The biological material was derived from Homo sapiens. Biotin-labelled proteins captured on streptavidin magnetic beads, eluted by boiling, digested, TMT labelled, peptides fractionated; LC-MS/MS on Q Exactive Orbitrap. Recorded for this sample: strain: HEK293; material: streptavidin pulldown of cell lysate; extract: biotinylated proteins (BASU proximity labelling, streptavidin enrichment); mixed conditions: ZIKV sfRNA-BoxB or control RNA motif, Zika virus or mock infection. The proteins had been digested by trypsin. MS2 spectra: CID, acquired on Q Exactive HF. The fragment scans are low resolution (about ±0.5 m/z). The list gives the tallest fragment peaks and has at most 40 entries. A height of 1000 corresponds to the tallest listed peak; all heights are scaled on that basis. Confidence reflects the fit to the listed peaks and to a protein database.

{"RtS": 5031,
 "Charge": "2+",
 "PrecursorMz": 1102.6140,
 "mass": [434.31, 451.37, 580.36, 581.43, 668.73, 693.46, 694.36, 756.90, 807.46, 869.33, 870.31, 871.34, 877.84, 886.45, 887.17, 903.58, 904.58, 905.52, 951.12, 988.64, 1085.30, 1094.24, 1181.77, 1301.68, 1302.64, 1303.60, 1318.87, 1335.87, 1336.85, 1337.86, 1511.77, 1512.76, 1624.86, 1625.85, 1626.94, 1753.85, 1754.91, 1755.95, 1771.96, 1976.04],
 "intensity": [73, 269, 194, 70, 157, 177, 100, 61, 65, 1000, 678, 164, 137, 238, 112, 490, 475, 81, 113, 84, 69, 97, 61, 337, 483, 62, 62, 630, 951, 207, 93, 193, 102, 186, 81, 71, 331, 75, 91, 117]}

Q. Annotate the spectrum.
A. 451.37 = y1; 580.36 = y2; 693.46 = y3; 903.58 = y5; 1335.87 = y6; 668.73 = y6²⁺; 869.33 = b4; 1301.68 = b5; 1511.77 = b7; 1624.86 = b8; 1318.87 = y6-NH3; 886.45 = y9²⁺ or y5-NH3; 581.43 = y2+i; 694.36 = y3+i; 870.31 = b4+i

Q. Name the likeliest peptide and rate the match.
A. (tmtpro)-EC(cam)C(cam)DK(tmtpro)PLLEK(tmtpro) 0.99

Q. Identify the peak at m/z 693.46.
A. The ion observed at m/z 693.46 is y3. It represents the last 3 residues (LEK), charge 1+.